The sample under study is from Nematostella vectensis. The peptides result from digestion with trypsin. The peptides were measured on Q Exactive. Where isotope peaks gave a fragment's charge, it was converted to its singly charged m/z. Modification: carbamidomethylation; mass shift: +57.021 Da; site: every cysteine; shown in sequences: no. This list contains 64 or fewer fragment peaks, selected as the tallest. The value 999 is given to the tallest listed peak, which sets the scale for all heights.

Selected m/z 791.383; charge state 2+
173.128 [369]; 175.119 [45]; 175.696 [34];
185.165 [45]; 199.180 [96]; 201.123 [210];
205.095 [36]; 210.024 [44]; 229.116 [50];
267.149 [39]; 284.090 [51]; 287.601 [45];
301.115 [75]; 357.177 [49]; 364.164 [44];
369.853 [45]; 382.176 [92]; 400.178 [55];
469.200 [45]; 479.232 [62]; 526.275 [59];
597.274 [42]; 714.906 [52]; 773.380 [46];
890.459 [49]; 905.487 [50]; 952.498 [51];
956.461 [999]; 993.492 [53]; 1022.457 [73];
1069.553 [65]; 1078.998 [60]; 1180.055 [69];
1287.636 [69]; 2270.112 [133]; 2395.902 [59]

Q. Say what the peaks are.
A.
175.119,y_1
526.275,y_4
956.461,y_8
1069.553,y_9
1287.636,y_11
382.176,b_3
364.164,b_3-H2O
267.149,a_2
205.095,internal-FG
479.232,internal-FSMI

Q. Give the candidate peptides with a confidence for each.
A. FFSMIPFADFFGR
Reliability: confident

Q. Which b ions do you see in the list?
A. b3.

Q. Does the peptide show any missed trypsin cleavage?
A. Missed sites: 0.